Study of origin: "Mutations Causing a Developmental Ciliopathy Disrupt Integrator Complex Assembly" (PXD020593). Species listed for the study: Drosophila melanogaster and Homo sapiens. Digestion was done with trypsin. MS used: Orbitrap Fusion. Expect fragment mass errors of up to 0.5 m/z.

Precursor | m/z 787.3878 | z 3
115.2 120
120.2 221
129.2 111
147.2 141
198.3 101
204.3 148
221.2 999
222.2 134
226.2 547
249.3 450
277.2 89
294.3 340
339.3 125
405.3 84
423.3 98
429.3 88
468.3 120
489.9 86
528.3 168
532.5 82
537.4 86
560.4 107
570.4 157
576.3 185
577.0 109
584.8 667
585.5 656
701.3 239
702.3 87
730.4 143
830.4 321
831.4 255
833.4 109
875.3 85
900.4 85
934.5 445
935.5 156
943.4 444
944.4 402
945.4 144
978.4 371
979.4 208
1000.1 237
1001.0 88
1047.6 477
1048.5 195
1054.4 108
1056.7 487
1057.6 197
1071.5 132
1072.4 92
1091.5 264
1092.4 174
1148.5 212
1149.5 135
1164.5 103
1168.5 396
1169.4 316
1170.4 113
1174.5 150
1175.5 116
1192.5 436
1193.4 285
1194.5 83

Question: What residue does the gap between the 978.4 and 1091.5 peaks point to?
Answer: A residue mass of 113.1, that of leucine or isoleucine (L/I), matches the observed gap of 113.1.

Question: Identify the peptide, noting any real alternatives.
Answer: TFLSEREDLTPQIEMFEFK [0.99]

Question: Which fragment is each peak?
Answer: 294.3 y2+ | 570.4 y4+ | 701.3 y5+ | 830.4 y6+ | 943.4 y7+ | 1071.5 y8+ | 1168.5 y9+ | 584.8 y9++ | 1000.1 y16++ | 1056.7 y17++ | 978.4 b8+ | 489.9 b8++ | 1091.5 b9+ | 1192.5 b10+ | 1054.4 y8-NH3+ | 1047.6 y17-H2O++ | 537.4 b9-H2O++ | 702.3 y5+ M+1 | 979.4 b8+ M+1 | 1072.4 y8+ M+1 | 1092.4 b9+ M+1 | 1169.4 y9+ M+1 | 1193.4 b10+ M+1

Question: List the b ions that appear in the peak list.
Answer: b8, b9 and b10.

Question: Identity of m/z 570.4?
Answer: The ion y4+ accounts for m/z 570.4: the last 4 residues (FEFK), charge 1+.